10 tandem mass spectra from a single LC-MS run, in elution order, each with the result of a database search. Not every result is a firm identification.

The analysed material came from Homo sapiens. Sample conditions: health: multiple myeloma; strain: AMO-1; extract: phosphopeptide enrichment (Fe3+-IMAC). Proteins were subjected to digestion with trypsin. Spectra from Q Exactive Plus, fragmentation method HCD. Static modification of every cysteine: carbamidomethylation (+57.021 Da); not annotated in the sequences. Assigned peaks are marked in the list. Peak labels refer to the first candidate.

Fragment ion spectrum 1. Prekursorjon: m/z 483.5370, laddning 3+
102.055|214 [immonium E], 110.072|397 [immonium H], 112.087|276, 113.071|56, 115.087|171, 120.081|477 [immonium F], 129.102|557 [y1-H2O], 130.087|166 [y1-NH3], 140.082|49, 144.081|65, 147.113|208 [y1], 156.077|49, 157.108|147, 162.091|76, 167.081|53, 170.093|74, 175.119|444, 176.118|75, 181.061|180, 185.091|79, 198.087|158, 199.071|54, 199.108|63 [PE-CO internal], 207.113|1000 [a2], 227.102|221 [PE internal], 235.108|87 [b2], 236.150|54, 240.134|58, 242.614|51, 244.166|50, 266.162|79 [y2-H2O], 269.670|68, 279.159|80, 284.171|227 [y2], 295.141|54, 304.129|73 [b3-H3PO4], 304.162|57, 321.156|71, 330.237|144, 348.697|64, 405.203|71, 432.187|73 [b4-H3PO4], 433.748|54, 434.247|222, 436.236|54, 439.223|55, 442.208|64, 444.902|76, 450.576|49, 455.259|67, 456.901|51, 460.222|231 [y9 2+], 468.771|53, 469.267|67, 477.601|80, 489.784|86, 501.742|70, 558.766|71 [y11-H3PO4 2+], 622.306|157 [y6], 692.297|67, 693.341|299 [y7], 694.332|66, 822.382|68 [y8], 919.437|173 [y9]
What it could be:
- SFS(ph)QPEAGGSHHK: 95%
Share of listed intensity explained: 55%; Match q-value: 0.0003

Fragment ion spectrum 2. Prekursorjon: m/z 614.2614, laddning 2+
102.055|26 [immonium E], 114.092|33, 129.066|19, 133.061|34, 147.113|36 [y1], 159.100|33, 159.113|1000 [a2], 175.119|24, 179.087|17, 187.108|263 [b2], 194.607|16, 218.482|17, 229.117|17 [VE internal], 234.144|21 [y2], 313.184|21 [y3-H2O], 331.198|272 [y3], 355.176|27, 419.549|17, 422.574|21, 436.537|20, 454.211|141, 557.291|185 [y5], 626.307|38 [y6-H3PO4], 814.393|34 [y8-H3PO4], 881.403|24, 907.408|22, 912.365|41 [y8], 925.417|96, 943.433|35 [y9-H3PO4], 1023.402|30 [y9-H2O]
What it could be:
- SVESTS(ph)PEPSK: 85%
- SVES(ph)TSPEPSK: 10%
The peaks do not settle the modification site.
Share of listed intensity explained: 78%

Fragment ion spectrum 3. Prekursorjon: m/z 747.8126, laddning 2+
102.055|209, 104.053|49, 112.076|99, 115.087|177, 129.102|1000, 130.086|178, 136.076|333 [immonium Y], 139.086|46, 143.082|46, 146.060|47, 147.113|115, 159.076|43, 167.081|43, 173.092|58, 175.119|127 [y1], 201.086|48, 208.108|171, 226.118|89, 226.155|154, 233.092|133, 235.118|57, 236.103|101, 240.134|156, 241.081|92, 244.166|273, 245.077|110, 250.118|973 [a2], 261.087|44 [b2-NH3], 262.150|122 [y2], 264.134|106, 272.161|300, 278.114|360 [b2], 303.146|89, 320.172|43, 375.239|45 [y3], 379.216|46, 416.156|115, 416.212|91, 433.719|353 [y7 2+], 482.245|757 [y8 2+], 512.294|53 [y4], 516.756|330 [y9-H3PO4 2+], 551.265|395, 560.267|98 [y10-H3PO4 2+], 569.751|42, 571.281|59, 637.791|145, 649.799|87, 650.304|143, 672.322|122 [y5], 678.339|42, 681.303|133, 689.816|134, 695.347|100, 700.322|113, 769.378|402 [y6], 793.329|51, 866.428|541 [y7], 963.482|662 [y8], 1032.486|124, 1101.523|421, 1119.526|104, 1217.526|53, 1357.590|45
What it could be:
- NYSS(ph)PPPCHLSR: 99%
Share of listed intensity explained: 45%; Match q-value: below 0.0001

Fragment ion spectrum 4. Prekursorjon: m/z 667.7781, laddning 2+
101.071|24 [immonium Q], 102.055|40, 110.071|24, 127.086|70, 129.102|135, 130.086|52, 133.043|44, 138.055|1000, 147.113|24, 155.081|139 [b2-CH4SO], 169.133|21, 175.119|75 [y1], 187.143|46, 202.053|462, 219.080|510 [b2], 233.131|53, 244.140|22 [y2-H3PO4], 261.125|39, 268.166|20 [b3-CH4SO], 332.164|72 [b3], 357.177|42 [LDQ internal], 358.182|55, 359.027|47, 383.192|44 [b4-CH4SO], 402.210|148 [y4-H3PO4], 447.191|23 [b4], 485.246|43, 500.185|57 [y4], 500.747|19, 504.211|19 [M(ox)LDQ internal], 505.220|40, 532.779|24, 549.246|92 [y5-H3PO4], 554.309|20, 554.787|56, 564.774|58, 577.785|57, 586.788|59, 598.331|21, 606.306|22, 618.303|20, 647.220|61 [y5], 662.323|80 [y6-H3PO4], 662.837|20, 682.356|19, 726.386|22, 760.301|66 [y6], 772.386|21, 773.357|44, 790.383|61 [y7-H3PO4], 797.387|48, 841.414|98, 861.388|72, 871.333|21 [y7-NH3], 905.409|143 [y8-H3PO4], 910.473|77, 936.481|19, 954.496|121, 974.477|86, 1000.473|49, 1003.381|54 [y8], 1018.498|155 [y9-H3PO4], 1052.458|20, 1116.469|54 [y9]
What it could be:
- AM(ox)LDQLM(ox)GTS(ph)R: 90%
- AM(ox)LDQLM(ox)GT(ph)SR: 5%
The peaks do not settle the modification site.
Share of listed intensity explained: 38%; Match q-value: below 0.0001

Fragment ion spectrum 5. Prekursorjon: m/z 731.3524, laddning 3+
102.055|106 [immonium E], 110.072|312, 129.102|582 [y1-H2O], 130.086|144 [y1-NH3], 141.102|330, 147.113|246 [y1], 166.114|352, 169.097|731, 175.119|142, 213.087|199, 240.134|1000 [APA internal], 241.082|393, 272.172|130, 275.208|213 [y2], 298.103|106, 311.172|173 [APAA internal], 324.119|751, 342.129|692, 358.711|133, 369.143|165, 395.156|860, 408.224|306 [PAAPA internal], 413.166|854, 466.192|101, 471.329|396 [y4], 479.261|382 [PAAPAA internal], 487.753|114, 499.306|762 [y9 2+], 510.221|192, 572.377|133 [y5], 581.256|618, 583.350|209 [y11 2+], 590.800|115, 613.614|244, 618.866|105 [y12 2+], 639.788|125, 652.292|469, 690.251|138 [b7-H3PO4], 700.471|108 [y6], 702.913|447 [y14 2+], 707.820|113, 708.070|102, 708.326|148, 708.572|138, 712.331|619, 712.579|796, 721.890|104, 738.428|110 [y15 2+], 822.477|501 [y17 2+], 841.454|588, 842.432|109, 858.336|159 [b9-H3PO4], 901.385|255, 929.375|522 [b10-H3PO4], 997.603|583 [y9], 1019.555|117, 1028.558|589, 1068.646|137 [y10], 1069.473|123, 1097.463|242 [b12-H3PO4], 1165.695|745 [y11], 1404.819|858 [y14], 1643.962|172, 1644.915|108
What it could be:
- S(ph)ET(ph)APAAPAAPAPAEKTPVKK: 99%
Share of listed intensity explained: 43%; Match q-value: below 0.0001

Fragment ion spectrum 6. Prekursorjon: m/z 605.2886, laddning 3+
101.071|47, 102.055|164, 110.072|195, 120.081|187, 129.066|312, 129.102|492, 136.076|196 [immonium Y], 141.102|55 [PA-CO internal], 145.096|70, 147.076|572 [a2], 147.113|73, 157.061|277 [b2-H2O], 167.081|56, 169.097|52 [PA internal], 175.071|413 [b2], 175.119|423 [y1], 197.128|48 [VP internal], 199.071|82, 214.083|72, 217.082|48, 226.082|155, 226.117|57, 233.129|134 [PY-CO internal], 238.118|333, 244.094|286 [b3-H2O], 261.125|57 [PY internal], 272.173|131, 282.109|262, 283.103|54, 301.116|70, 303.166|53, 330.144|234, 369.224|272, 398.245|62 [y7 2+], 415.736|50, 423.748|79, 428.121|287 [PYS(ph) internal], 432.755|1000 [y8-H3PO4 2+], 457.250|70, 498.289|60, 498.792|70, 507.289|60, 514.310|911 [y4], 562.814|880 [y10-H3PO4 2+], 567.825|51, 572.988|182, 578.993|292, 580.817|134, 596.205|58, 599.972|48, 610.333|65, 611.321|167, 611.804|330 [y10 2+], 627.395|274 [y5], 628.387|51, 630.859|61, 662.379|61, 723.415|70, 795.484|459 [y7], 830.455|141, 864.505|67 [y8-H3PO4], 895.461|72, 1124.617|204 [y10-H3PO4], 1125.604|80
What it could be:
- SSSSSGVPYS(ph)PAIPNKR: 90%
Share of listed intensity explained: 57%

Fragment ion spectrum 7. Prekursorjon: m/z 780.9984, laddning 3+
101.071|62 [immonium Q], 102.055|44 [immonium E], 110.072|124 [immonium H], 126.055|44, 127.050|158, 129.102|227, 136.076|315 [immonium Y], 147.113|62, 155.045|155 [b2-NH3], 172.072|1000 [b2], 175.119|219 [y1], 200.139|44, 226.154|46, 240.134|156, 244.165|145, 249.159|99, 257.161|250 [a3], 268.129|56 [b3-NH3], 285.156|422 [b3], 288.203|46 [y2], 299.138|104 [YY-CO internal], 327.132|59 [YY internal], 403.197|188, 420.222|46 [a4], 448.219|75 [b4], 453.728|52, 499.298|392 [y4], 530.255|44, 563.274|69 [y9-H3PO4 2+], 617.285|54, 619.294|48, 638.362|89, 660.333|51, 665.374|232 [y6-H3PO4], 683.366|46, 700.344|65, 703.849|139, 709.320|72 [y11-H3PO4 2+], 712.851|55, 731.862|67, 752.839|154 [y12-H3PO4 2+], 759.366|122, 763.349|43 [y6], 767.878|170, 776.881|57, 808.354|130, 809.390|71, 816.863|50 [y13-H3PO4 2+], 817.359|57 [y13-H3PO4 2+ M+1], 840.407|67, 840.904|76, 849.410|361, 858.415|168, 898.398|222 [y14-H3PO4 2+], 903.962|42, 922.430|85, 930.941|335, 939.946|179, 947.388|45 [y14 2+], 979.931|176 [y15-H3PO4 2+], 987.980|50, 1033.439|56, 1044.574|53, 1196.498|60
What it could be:
- GNIYYQSYEHRS(ph)PS(ph)PNIR: 98%
Share of listed intensity explained: 53%; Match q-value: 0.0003

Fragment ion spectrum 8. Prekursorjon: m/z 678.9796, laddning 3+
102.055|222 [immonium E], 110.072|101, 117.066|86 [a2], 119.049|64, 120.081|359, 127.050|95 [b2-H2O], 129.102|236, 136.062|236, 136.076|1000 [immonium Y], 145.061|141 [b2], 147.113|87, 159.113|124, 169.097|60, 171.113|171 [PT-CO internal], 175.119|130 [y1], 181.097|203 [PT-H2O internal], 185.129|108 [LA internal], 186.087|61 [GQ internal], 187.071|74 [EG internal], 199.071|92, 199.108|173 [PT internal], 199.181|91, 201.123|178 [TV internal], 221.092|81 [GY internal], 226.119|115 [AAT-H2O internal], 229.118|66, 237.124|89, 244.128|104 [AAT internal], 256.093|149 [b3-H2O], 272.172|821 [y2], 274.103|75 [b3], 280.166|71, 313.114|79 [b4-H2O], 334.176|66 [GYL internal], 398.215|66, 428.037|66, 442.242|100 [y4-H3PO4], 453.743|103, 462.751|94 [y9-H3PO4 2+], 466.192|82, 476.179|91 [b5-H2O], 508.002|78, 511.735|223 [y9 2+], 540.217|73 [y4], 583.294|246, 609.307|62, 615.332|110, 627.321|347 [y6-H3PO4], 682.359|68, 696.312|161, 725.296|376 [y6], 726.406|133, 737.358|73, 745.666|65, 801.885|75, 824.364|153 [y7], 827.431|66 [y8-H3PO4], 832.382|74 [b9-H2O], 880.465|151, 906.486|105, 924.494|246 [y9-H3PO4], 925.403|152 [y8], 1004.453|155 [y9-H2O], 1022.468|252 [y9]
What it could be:
- GSEGYLAATYPTVGQTS(ph)PR: 90%
- GSEGYLAATYPTVGQT(ph)SPR: 5%
The peaks do not settle the modification site.
Share of listed intensity explained: 66%; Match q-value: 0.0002

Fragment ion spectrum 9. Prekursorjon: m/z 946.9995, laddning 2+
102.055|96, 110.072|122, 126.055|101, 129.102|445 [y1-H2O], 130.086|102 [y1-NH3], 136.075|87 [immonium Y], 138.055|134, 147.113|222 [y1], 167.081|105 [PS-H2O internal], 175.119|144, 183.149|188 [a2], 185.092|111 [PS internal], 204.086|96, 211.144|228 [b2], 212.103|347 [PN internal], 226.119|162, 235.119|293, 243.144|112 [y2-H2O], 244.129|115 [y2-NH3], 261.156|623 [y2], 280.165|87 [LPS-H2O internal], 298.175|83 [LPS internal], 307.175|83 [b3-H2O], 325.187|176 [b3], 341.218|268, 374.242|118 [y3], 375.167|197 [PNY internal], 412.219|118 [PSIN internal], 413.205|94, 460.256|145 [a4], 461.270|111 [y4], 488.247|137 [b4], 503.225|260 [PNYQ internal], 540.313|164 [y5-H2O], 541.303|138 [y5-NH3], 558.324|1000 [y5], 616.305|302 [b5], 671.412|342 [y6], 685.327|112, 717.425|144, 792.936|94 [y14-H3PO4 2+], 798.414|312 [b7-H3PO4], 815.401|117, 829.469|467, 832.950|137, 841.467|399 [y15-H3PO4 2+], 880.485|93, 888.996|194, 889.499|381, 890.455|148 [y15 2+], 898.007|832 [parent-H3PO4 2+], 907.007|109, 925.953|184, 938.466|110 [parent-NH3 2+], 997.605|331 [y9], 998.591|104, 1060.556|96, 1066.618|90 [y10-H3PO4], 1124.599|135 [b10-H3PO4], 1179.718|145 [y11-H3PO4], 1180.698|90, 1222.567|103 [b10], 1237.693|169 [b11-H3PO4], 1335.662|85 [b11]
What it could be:
- IPNYQLS(ph)PTKLPSINK: 99%
Share of listed intensity explained: 71%

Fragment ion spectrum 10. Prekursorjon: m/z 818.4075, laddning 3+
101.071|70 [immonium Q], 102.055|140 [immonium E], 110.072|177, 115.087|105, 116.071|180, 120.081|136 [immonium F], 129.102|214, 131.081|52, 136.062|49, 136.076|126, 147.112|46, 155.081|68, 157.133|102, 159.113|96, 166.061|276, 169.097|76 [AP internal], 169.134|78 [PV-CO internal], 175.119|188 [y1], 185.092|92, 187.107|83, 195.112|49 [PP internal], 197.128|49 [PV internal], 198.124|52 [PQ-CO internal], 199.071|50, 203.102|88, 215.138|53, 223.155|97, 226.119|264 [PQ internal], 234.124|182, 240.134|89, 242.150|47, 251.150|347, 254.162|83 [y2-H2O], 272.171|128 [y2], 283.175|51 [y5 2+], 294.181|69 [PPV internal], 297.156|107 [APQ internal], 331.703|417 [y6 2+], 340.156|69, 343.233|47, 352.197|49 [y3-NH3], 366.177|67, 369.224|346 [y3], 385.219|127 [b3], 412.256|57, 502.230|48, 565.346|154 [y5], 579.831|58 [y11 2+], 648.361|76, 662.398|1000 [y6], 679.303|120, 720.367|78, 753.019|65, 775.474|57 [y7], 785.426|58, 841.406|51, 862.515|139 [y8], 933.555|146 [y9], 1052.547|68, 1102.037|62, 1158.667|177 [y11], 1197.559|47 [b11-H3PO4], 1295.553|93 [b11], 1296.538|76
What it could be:
- VERPPS(ph)PFSM(ox)APQASLPPVPPR: 75%
- VERPPSPFS(ph)M(ox)APQASLPPVPPR: 15%
The peaks do not settle the modification site.